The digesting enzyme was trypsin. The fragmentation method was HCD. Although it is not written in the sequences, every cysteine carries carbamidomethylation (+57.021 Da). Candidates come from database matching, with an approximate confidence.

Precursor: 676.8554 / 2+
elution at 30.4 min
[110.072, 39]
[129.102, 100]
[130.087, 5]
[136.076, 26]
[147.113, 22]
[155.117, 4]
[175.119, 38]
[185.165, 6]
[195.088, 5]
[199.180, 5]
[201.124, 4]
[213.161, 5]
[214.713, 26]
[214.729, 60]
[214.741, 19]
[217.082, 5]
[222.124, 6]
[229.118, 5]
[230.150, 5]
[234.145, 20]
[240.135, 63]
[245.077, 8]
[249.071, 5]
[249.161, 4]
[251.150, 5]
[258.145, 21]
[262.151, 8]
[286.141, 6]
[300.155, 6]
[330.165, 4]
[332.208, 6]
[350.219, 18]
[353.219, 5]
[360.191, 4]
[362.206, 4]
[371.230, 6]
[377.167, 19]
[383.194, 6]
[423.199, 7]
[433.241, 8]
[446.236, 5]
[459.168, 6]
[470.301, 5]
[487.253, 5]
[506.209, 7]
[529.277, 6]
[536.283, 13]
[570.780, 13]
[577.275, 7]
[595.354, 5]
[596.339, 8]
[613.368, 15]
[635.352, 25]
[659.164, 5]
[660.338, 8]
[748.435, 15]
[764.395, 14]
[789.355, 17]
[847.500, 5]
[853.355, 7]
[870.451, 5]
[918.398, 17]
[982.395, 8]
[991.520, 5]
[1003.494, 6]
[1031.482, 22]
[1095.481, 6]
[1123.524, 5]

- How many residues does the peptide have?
  12 amino acid residues.

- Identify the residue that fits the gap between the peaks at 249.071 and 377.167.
  Measured gap 128.096 versus residue mass 128.095: a match to lysine (K).

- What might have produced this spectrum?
  VLHGEVIVEKDD
Conf.: 0.99
Runners-up: n/a

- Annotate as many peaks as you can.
  249.071 y2
377.167 y3
506.209 y4
1003.494 y9
570.780 y10++
213.161 b2
350.219 b3
536.283 b5
635.352 b6
748.435 b7
847.500 b8
1123.524 y10-NH3
332.208 b3-H2O
185.165 a2
286.141 int(GEV)
423.199 int(HGEV)
470.301 int(IVEK)
110.072 imm. H

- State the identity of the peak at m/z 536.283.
  The signal at m/z 536.283 corresponds to b5, namely the first 5 residues (VLHGE), charge 1+.

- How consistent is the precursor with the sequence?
  From the calculated m/z, 676.8564, an error of -1.5 ppm follows.